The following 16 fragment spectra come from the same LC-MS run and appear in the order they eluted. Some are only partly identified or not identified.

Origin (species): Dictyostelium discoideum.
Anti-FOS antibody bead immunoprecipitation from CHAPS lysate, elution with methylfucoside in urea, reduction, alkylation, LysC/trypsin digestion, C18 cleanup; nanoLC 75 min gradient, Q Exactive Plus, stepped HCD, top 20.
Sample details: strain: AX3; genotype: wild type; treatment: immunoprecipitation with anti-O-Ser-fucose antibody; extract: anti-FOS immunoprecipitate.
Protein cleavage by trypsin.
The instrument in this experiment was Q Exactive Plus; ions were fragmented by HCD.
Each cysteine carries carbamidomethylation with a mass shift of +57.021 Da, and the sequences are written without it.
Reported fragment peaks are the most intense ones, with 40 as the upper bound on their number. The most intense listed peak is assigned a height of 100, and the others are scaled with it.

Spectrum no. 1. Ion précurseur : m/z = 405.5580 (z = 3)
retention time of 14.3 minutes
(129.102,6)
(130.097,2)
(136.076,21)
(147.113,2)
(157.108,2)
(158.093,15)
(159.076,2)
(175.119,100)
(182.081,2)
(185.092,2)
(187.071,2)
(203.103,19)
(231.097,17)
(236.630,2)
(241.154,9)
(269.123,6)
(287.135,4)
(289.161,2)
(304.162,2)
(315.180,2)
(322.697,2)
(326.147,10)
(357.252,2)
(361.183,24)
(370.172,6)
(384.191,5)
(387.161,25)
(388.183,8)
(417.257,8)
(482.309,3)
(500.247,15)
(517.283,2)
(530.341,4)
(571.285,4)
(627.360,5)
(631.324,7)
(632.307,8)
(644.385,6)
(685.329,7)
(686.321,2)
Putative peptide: unknown
Neutral mass: 1213.652 Da

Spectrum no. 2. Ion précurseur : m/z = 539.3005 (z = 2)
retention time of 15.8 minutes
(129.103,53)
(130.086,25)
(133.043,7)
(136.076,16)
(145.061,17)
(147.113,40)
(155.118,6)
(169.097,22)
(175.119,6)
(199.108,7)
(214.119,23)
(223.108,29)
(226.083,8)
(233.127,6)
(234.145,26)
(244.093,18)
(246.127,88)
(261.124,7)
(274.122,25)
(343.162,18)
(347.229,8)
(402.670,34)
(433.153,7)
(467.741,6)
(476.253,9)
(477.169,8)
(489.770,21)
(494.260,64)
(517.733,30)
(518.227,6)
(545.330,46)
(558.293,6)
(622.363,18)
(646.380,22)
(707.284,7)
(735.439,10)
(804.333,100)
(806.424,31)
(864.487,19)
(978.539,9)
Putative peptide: VNEIKPYSK (0.99)
Modifications: none
Calculated monoisotopic mass: 1076.5866 Da
Share of listed intensity explained: 39%
Neutral mass: 1076.586 Da
Fragment matches:
- y4+, 494.260
- y1-H2O+, 129.103
- y1+, 147.113
- y2+, 234.145
- y1-NH3+, 130.086
- b2+, 214.119
- y8++, 489.770
- y7+, 864.487
- y5+, 622.363
- b3+, 343.162
- immonium Y, 136.076
- y6+, 735.439
- y8+, 978.539
- y4-H2O+, 476.253
Apparently also in the isolation window: SGQCTPTSIK, charge 2, m/z 539.76; its peaks: b2+ 145.061, y3+ 347.229, b4+ 433.153, y5+ 545.330, y6+ 646.380

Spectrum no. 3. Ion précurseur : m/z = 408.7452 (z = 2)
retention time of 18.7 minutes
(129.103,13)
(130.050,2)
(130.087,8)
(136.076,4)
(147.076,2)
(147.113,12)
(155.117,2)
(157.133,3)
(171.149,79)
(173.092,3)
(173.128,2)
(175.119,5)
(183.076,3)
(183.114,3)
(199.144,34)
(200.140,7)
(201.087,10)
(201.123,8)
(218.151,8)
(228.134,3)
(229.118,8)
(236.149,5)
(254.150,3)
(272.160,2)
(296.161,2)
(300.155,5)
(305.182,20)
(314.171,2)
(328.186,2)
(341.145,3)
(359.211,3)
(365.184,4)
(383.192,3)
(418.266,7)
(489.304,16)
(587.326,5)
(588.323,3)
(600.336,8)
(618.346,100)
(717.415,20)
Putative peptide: VVEALSAK (0.99)
Modifications: none
Calculated monoisotopic mass: 815.4753 Da
Share of listed intensity explained: 90%
Neutral mass: 815.476 Da
Fragment matches:
- y6+, 618.346
- a2+, 171.149
- b2+, 199.144
- y3+, 305.182
- y7+, 717.415
- y5+, 489.304
- y1-H2O+, 129.103
- y1+, 147.113
- int. EA, 201.087
- y2+, 218.151
- y2-NH3+, 201.123
- int. VE, 229.118
- y6-H2O+, 600.336
- y1-NH3+, 130.087
- y4+, 418.266
- y2-H2O+, 200.140
- int. VEA, 300.155
- y5-H2O++, 236.149
- y7++, 359.211
- int. EA-CO, 173.092
- int. ALS-H2O, 254.150
- int. EA-H2O, 183.076
- b3+, 328.186
- int. EAL-H2O, 296.161
- int. ALS, 272.160
- int. EAL, 314.171

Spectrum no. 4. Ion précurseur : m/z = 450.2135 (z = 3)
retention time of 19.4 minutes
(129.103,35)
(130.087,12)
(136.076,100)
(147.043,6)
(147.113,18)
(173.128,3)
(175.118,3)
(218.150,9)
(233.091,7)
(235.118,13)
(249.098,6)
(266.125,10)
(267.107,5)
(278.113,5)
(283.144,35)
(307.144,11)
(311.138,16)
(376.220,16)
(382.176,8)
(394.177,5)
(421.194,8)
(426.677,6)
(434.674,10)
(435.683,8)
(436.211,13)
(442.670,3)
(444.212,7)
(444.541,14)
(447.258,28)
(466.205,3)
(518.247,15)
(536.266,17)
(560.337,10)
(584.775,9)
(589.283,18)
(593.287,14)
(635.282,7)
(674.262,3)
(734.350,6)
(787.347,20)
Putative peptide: YNTVHVNDVCK (0.99)
Modifications: only the fixed ones
Calculated monoisotopic mass: 1347.6241 Da
Share of listed intensity explained: 50%
Neutral mass: 1347.619 Da
Fragment matches:
- immonium Y, 136.076
- y1-H2O+, 129.103
- y1+, 147.113
- y9++, 536.266
- y10++, 593.287
- parent-NH3+++, 444.541
- y7++, 436.211
- y1-NH3+, 130.087
- y2+, 307.144
- y10-NH3++, 584.775
- y5+, 635.282
- parent-H2O+++, 444.212
- y6+, 734.350
- b2+, 278.113
- int. HVND, 466.205

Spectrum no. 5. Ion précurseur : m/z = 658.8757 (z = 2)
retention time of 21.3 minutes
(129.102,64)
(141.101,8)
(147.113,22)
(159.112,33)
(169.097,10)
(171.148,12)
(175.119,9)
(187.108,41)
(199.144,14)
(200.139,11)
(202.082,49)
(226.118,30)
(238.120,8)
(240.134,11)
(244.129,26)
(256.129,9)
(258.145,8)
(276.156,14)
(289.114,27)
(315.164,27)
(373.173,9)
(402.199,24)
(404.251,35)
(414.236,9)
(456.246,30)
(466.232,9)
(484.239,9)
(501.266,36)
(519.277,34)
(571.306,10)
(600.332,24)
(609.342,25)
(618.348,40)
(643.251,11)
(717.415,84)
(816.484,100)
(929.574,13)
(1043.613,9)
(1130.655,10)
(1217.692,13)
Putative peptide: VSSNLVVVDKEK (0.99)
Modifications: none
Calculated monoisotopic mass: 1315.7347 Da
Share of listed intensity explained: 85%
Neutral mass: 1315.737 Da
Fragment matches:
- y7+, 816.484
- y6+, 717.415
- y1-H2O+, 129.102
- int. SN, 202.082
- b2+, 187.108
- y5+, 618.348
- b5+, 501.266
- y3+, 404.251
- y4+, 519.277
- a2+, 159.112
- int. SNL, 315.164
- int. SSN, 289.114
- int. DK, 244.129
- y11++, 609.342
- b6+, 600.332
- int. SSNL, 402.199
- y1+, 147.113
- y2+, 276.156
- int. VV, 199.144
- y8+, 929.574
- int. VV-CO, 171.148
- y10+, 1130.655
- b2-H2O+, 169.097
- int. SNLV, 414.236
- b3-H2O+, 256.129
- b5-NH3+, 484.239
- int. DKE, 373.173
- y9+, 1043.613
- y2-H2O+, 258.145

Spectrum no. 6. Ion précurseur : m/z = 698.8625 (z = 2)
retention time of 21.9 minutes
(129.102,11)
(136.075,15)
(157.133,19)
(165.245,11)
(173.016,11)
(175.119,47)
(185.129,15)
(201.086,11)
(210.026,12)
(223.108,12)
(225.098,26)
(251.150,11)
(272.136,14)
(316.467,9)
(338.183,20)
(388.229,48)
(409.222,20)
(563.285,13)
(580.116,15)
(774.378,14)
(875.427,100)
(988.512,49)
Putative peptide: ALSHITAEADVNR (0.99)
Modifications: none
Calculated monoisotopic mass: 1395.7106 Da
Share of listed intensity explained: 81%
Neutral mass: 1395.710 Da
Fragment matches:
- y8+, 875.427
- y9+, 988.512
- y3+, 388.229
- y1+, 175.119
- int. SH, 225.098
- int. LSH, 338.183
- b4+, 409.222
- a2+, 157.133
- b2+, 185.129
- y2-NH3+, 272.136
- y7+, 774.378
- y10++, 563.285
- int. HI, 251.150
- int. AE, 201.086

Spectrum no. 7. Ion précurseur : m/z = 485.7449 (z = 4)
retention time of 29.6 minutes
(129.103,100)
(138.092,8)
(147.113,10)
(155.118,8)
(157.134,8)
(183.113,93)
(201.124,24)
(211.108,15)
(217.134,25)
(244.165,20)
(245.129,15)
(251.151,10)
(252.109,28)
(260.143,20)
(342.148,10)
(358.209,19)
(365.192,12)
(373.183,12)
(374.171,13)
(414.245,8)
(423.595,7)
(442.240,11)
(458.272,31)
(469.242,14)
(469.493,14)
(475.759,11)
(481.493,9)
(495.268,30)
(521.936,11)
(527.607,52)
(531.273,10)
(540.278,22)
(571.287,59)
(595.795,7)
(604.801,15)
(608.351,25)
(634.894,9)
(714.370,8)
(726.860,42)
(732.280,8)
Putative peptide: EVMKPFEENDIIHNPK (0.99)
Modifications: none
Calculated monoisotopic mass: 1938.9509 Da
Share of listed intensity explained: 73%
Neutral mass: 1938.950 Da
Fragment matches:
- y1-H2O+, 129.103
- y14+++, 571.287
- y13+++, 527.607
- y12++, 726.860
- y4+, 495.268
- int. HN, 252.109
- y5+, 608.351
- int. PF-CO, 217.134
- a2+, 201.124
- y9++, 540.278
- int. MK, 260.143
- y2+, 244.165
- y3+, 358.209
- y10++, 604.801
- int. PF, 245.129
- b2-H2O+, 211.108
- int. PFE, 374.171
- int. IHN, 365.192
- y8++, 475.759
- b3-H2O+, 342.148
- y9-H2O++, 531.273
- int. IH, 251.151
- y1+, 147.113
- parent-NH3++++, 481.493
- b6-H2O+, 714.370
- int. PFEEND, 732.280
- y10-H2O++, 595.795

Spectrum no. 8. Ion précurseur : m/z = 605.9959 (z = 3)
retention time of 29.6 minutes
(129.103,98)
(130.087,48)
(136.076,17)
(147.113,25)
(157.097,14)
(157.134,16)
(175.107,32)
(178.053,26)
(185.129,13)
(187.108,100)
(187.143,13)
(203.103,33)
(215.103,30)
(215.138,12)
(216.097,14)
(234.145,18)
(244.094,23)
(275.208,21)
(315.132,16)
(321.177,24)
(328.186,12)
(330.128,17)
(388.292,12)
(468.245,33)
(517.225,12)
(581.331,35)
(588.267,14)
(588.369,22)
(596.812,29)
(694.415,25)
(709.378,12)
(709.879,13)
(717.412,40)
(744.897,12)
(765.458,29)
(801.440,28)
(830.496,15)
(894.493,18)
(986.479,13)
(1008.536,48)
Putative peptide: DVLAKEDGSAIEAEIKK (0.99)
Modifications: none
Calculated monoisotopic mass: 1814.9626 Da
Share of listed intensity explained: 52%
Neutral mass: 1814.966 Da
Fragment matches:
- a2+, 187.108
- y1-H2O+, 129.103
- y1-NH3+, 130.087
- y6+, 717.412
- b2+, 215.103
- y15++, 801.440
- y1+, 147.113
- y5+, 588.369
- y2+, 275.208
- int. EAE, 330.128
- y7+, 830.496
- int. GSA, 216.097
- b10+, 986.479
- y13++ iso1, 709.879
- b3+, 328.186
- y3+, 388.292
- y14++, 744.897
- y13++, 709.378

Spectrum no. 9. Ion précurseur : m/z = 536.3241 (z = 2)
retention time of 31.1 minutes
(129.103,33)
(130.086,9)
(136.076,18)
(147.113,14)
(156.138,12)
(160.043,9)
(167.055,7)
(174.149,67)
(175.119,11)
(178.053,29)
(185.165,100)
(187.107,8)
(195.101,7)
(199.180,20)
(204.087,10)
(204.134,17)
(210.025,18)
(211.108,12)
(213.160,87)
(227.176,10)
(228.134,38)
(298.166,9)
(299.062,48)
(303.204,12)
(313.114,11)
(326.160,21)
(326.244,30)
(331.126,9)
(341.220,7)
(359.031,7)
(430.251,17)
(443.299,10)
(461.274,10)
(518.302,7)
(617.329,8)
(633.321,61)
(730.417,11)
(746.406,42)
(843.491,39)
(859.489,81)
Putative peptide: IVIIGDSAVGK (0.99)
Modifications: none
Calculated monoisotopic mass: 1070.6336 Da
Share of listed intensity explained: 61%
Neutral mass: 1070.634 Da
Fragment matches:
- a2+, 185.165
- b2+, 213.160
- y9+, 859.489
- y7+, 633.321
- y8+, 746.406
- int. AVG, 228.134
- y1-H2O+, 129.103
- b3+, 326.244
- int. II-CO, 199.180
- y2+, 204.134
- y9++, 430.251
- y1+, 147.113
- y3+, 303.204
- y5+, 461.274
- int. II, 227.176
- int. GDSA, 331.126
- y1-NH3+, 130.086
- y2-NH3+, 187.107

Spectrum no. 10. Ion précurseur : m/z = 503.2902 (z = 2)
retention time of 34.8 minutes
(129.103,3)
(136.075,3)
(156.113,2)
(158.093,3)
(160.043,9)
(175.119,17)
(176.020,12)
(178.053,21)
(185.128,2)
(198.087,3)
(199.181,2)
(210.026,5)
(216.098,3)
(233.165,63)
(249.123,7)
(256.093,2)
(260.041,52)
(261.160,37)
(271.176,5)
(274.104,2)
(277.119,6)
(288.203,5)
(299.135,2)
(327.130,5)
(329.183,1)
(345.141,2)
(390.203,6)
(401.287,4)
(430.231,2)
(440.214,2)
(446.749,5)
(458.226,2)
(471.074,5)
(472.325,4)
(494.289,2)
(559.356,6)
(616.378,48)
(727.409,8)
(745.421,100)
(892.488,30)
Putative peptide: IFEGSALLR (0.99)
Modifications: none
Calculated monoisotopic mass: 1004.5655 Da
Share of listed intensity explained: 75%
Neutral mass: 1004.566 Da
Fragment matches:
- y7+, 745.421
- a2+, 233.165
- y6+, 616.378
- b2+, 261.160
- y8+, 892.488
- y1+, 175.119
- y7-H2O+, 727.409
- int. FE-CO, 249.123
- b3+, 390.203
- int. FE, 277.119
- y5+, 559.356
- y2+, 288.203
- y8++, 446.749
- y2-NH3+, 271.176
- y4+, 472.325
- y3+, 401.287
- int. GSA-H2O, 198.087
- y1-NH3+, 158.093
- int. GSA, 216.098
- parent-H2O++, 494.289
- int. EGS-H2O, 256.093
- int. EGS, 274.104
- int. EGSA, 345.141
- int. AL, 185.128
- int. GSAL, 329.183

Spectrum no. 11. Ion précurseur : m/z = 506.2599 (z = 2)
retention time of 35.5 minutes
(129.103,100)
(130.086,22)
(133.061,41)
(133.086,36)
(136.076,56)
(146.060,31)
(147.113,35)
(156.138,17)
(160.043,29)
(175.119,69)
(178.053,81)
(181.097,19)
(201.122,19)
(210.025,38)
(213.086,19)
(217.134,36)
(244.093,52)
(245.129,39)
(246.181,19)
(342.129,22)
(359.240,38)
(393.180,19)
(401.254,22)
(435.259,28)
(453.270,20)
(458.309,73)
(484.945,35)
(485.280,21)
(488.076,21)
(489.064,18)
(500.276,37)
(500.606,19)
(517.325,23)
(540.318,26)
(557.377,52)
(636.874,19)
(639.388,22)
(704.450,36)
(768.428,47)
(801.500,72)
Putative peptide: DQEVFFVK (0.99)
Modifications: none
Calculated monoisotopic mass: 1010.5073 Da
Share of listed intensity explained: 23%
Neutral mass: 1010.505 Da
Fragment matches:
- y1-H2O+, 129.103
- b2+, 244.093
- y6+, 768.428
- y1+, 147.113
- y4+, 540.318
- y1-NH3+, 130.086
- y5+, 639.388
- y2+, 246.181

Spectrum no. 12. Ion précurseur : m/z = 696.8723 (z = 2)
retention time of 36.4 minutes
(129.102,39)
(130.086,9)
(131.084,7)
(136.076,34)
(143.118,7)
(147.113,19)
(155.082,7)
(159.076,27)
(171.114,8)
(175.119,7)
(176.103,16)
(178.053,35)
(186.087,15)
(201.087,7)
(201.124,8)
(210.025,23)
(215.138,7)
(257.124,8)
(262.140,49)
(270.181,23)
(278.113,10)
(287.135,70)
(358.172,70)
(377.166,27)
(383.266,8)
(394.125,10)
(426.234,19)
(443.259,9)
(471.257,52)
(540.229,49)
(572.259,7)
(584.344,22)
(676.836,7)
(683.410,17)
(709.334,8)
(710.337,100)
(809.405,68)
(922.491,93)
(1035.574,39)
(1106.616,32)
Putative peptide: TGQAIIVGIYDDK (0.99)
Modifications: none
Calculated monoisotopic mass: 1391.7296 Da
Share of listed intensity explained: 85%
Neutral mass: 1391.730 Da
Fragment matches:
- y6+, 710.337
- y8+, 922.491
- b3+, 287.135
- b4+, 358.172
- y7+, 809.405
- b5+, 471.257
- y4+, 540.229
- y2+, 262.140
- y1-H2O+, 129.102
- y9+, 1035.574
- immonium Y, 136.076
- y10+, 1106.616
- y3+, 377.166
- b2+, 159.076
- int. IVG, 270.181
- b6+, 584.344
- y1+, 147.113
- b7+, 683.410
- int. GQ, 186.087
- int. YDD, 394.125
- y1-NH3+, 130.086
- a5+, 443.259
- int. GQA, 257.124
- int. GI, 171.114
- int. IIVG, 383.266
- int. GI-CO, 143.118
- a2+, 131.084

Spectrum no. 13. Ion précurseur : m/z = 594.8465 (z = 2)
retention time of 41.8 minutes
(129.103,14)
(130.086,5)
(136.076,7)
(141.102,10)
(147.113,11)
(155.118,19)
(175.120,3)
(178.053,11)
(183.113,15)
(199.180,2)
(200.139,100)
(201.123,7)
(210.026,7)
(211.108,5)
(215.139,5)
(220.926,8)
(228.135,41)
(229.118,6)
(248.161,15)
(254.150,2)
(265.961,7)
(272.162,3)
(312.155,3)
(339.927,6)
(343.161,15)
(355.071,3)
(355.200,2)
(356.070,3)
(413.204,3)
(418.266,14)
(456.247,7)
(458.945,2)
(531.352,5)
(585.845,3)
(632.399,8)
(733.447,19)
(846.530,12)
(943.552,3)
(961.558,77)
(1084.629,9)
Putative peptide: NIDLTTLGLTK (0.99)
Modifications: none
Calculated monoisotopic mass: 1187.6762 Da
Share of listed intensity explained: 76%
Neutral mass: 1187.678 Da
Fragment matches:
- a2+, 200.139
- y9+, 961.558
- b2+, 228.135
- y7+, 733.447
- b3+, 343.161
- y2+, 248.161
- y4+, 418.266
- y1-H2O+, 129.103
- y8+, 846.530
- y1+, 147.113
- y6+, 632.399
- int. ID-CO, 201.123
- b4+, 456.247
- int. ID, 229.118
- y5+, 531.352
- b2-NH3+, 211.108
- int. LT, 215.139
- y1-NH3+, 130.086
- int. TLG, 272.162
- parent-H2O++, 585.845
- y9-H2O+, 943.552
- int. TLG-H2O, 254.150

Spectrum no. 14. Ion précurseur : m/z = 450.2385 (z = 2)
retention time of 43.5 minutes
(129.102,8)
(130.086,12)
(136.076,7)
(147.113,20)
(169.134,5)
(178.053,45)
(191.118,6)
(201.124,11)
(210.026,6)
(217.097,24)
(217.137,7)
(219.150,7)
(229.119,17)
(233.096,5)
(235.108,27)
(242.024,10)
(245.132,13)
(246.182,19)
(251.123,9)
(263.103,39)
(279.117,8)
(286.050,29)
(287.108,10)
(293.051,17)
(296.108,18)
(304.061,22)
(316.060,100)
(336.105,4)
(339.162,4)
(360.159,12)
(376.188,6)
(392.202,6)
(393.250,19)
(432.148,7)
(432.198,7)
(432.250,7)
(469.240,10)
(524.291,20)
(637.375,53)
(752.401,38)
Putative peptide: FDLMFVK (0.99)
Modifications: none
Calculated monoisotopic mass: 898.4623 Da
Share of listed intensity explained: 40%
Neutral mass: 898.462 Da
Fragment matches:
- y5+, 637.375
- b2+, 263.103
- y6+, 752.401
- a2+, 235.108
- y1+, 147.113
- y4+, 524.291
- y3+, 393.250
- y2+, 246.182
- int. DLM, 360.159
- y1-NH3+, 130.086
- y1-H2O+, 129.102
- int. LMF, 392.202
- b3+, 376.188

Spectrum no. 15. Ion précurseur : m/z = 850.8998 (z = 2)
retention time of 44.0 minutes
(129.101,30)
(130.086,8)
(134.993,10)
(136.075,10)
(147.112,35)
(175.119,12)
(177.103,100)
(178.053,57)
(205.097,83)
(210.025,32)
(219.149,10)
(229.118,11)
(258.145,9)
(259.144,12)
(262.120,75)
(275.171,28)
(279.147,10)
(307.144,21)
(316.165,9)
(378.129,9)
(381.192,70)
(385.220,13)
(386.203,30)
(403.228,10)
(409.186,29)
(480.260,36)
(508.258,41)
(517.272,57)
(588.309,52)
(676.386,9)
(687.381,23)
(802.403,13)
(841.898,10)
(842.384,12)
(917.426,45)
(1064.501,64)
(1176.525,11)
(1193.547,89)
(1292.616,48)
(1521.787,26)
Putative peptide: GFGFVEFDDVANQQK (0.99)
Modifications: none
Calculated monoisotopic mass: 1699.7842 Da
Share of listed intensity explained: 83%
Neutral mass: 1699.785 Da
Fragment matches:
- a2+, 177.103
- y10+, 1193.547
- b2+, 205.097
- b3+, 262.120
- a4+, 381.192
- y9+, 1064.501
- y4+, 517.272
- y5+, 588.309
- y11+, 1292.616
- y8+, 917.426
- b5+, 508.258
- a5+, 480.260
- y1+, 147.112
- y3-NH3+, 386.203
- y1-H2O+, 129.101
- b4+, 409.186
- y2+, 275.171
- y6+, 687.381
- y3-H2O+, 385.220
- y7+, 802.403
- parent-NH3++, 842.384
- int. VE, 229.118
- y10-NH3+, 1176.525
- y3+, 403.228
- parent-H2O++, 841.898
- int. FDD, 378.129
- y2-NH3+, 258.145
- y1-NH3+, 130.086

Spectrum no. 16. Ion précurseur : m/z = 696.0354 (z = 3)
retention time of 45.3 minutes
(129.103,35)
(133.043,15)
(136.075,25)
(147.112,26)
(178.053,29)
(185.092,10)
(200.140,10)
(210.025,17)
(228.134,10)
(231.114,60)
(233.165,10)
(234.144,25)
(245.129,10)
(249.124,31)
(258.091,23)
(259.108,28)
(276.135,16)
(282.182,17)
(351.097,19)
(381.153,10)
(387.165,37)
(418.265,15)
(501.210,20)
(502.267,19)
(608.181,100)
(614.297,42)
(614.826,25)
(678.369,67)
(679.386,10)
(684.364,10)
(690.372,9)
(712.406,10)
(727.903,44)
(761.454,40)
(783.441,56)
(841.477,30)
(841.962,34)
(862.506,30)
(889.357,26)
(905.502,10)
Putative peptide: EFQNLVDQHITPFVALSK (0.99)
Modifications: none
Calculated monoisotopic mass: 2085.0895 Da
Share of listed intensity explained: 48%
Neutral mass: 2085.084 Da
Fragment matches:
- y12++, 678.369
- y13++, 727.903
- b5-H2O+, 614.297
- y7+, 761.454
- b3-H2O+, 387.165
- y1-H2O+, 129.103
- a2+, 249.124
- y8+, 862.506
- b2-H2O+, 259.108
- y1+, 147.112
- y2+, 234.144
- b4-H2O+, 501.210
- int. FQ, 276.135
- y4+, 418.265
- int. DQH, 381.153
- int. PF, 245.129
- int. NL-CO, 200.140
- int. NL, 228.134
- y16++, 905.502